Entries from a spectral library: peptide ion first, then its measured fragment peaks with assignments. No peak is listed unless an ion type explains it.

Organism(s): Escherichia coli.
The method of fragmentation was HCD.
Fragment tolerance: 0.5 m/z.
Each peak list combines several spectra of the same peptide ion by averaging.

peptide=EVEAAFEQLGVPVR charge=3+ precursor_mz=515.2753
769.42, int 6 y7+ 13C;
768.53, int 10 y7+;
751.51, int 6 y7-NH3+;
647.37, int 10 b6+;
640.52, int 31 y6+;
629.36, int 6 b6-H2O+;
528.35, int 36 y5+ 13C;
527.33, int 100 y5+;
500.23, int 13 b5+;
482.27, int 15 b5-H2O+;
470.31, int 12 y4+;
429.24, int 6 b4+;
412.14, int 6 b4-H2O+ 13C;
411.19, int 20 b4-H2O+;
372.27, int 9 y3+ 13C;
371.29, int 50 y3+;
354.24, int 13 y3-NH3+;
340.19, int 13 b3-H2O+;
215.15, int 35 b4++;
211.20, int 9 b2-H2O+;
201.17, int 18 a2+
Est. probability: 99%

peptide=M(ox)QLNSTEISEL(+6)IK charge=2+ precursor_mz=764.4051
1380.73, int 7 y12+;
1363.78, int 17 b12-H2O+ or y12-NH3+;
1253.78, int 57 y11+ 13C;
1252.79, int 66 y11+;
1235.71, int 13 y11-NH3+;
1140.68, int 47 y10+ 13C;
1139.70, int 100 y10+;
1122.60, int 23 y10-NH3+;
1025.68, int 62 y9+;
938.53, int 28 y8+;
933.36, int 4 b8+;
837.52, int 14 y7+;
595.45, int 47 y5+;
390.21, int 14 b3+ 13C;
389.21, int 49 b3+;
259.14, int 23 b2-NH3+
Est. probability: 99%